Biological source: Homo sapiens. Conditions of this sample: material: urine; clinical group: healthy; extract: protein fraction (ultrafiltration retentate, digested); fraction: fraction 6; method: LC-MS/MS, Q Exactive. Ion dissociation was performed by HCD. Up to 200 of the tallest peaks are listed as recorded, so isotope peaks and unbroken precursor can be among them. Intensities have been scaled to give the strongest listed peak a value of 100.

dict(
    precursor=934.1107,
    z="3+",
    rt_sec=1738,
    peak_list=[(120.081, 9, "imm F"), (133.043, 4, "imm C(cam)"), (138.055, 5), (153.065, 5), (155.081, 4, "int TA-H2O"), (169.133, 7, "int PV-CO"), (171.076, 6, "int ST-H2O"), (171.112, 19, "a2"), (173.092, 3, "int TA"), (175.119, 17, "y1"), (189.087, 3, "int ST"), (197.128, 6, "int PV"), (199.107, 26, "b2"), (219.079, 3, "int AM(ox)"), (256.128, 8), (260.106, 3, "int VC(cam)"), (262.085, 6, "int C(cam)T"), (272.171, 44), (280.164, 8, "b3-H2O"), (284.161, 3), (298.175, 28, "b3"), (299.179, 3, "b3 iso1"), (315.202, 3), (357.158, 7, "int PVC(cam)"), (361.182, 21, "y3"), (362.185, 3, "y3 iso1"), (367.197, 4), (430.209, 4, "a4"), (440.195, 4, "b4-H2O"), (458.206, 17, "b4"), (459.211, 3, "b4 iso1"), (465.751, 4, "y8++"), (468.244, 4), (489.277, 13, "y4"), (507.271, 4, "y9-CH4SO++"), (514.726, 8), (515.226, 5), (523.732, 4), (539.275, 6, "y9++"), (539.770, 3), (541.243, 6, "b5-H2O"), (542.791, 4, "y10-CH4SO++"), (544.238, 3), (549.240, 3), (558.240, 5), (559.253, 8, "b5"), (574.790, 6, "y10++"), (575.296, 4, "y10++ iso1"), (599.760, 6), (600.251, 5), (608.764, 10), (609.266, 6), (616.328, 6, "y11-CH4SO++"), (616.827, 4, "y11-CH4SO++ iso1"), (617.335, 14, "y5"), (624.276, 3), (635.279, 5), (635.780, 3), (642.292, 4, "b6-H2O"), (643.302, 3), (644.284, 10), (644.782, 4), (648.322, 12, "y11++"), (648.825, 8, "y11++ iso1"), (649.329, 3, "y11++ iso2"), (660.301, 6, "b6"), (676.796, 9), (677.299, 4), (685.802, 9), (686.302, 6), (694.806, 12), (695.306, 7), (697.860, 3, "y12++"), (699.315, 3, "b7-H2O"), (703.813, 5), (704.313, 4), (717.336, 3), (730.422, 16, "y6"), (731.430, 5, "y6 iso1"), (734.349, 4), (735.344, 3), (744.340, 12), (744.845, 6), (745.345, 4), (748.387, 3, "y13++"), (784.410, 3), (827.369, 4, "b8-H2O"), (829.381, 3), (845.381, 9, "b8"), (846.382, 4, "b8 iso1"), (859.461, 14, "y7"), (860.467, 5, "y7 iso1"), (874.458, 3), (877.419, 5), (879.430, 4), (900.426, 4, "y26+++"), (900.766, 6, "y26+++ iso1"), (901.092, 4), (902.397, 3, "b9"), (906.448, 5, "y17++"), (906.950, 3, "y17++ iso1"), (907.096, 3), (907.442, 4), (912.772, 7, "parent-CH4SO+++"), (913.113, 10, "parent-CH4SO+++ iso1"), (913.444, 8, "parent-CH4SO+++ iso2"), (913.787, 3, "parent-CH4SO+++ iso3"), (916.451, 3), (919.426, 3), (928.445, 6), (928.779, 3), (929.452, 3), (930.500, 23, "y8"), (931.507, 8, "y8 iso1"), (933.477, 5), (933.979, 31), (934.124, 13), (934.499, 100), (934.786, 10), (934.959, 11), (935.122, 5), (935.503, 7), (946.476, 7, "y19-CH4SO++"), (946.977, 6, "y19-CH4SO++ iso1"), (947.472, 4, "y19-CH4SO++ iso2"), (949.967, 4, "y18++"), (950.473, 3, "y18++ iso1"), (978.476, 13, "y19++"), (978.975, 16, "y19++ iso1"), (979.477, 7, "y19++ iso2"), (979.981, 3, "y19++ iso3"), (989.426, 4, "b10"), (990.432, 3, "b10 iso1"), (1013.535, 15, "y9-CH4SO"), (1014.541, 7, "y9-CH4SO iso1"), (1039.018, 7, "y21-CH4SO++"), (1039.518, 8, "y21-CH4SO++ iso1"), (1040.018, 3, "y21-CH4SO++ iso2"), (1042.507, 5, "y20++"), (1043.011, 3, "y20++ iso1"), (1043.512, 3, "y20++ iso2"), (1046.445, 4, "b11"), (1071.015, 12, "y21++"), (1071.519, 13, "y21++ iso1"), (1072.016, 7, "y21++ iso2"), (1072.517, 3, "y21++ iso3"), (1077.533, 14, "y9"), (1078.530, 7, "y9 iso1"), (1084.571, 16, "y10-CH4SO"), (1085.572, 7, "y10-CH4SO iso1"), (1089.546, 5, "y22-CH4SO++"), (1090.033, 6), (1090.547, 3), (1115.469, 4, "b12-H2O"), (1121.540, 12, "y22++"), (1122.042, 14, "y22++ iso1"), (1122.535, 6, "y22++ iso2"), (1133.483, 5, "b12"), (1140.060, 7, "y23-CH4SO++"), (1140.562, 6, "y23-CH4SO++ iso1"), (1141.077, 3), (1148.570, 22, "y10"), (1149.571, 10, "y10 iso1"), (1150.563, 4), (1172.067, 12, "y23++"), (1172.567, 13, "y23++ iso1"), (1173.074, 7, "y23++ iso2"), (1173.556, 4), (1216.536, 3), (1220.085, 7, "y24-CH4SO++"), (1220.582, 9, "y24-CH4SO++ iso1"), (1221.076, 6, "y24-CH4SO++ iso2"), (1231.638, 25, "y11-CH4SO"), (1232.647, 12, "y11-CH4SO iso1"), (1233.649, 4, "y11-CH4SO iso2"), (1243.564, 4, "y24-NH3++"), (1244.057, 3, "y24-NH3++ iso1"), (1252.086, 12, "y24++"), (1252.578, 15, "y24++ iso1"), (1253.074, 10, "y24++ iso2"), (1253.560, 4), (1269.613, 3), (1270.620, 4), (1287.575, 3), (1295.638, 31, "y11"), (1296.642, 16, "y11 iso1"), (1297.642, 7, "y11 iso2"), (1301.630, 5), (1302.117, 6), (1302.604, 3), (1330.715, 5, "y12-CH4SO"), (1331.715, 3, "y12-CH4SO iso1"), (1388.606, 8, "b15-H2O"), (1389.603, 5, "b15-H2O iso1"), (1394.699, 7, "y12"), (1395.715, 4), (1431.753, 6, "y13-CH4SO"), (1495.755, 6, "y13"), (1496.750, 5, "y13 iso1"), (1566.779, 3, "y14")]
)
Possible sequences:
* TPVC(cam)TTGQGSGSTATVFAM(ox)AELQKGER: 95%
PTMs: carbamidomethylation on C4 and oxidation on M19; Molecular formula: C115H190N34O43S2; Error: -2.3 ppm; Backbone bonds with an ion: 25 of 26; Protein: Multimerin-2 (MMRN2, Q9H8L6); Taxon: Homo sapiens; Observed mass: 2799.310 Da; Order taken from the database: G25-E26